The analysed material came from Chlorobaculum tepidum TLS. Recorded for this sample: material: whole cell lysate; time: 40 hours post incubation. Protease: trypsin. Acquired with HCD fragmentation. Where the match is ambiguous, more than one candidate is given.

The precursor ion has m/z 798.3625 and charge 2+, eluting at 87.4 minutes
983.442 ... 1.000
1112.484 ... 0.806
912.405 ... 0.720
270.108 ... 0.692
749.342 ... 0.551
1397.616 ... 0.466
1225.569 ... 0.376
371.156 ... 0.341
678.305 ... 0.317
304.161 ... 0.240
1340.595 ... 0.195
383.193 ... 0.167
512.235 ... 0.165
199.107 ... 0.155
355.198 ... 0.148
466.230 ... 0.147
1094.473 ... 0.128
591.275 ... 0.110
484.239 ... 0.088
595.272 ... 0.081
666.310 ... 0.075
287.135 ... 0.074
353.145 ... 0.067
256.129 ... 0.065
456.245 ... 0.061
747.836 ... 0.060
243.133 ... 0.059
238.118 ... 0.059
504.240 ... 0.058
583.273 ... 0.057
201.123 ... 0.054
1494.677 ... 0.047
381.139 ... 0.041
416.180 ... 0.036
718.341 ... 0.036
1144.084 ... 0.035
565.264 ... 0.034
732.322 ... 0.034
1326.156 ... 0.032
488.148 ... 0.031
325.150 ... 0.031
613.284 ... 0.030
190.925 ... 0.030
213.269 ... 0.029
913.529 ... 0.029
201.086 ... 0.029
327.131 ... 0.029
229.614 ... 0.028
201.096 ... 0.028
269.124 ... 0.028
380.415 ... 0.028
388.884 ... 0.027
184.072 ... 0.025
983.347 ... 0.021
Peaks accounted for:
m/z 983.442: y9
m/z 1112.484: y10
m/z 912.405: y8
m/z 270.108: int. PGD
m/z 749.342: y7
m/z 1397.616: y13
m/z 1225.569: y11
m/z 371.156: b4
m/z 678.305: y6
m/z 304.161: y2
m/z 1340.595: y12
m/z 383.193: int. PGDL
m/z 512.235: int. PGDLE
m/z 199.107: b2
m/z 466.230: b5-H2O
m/z 1094.473: y10-H2O
m/z 591.275: y5
m/z 484.239: b5
m/z 595.272: b6-H2O
m/z 666.310: b7-H2O
m/z 287.135: y2-NH3
m/z 353.145: b4-H2O
m/z 256.129: b3
m/z 456.245: a5
m/z 747.836: y14++
m/z 243.133: int. LE
m/z 238.118: b3-H2O
m/z 504.240: y4
m/z 583.273: int. PGDLEA
m/z 1494.677: y14
m/z 416.180: y3-NH3
m/z 732.322: y7-NH3
m/z 613.284: b6
m/z 201.086: int. EA
Suggested sequence: TPGDLEAYASSAEER
Match probability: 99%
PTMs: none; Molecular formula: C66H102N18O28; Calculated mass: 1594.7111 Da; Mass error: -0.4 ppm; Matched intensity: 91%; Backbone bonds with an ion: 12 of 14; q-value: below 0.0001; From protein: N5-carboxyaminoimidazole ribonucleotide mutase (purE, Q8KFF6); Position in protein: 50-64; Species: Chlorobaculum tepidum; Observed mass: 1594.710 Da; Residues whose order the peaks leave open: A12-E13, E14-R15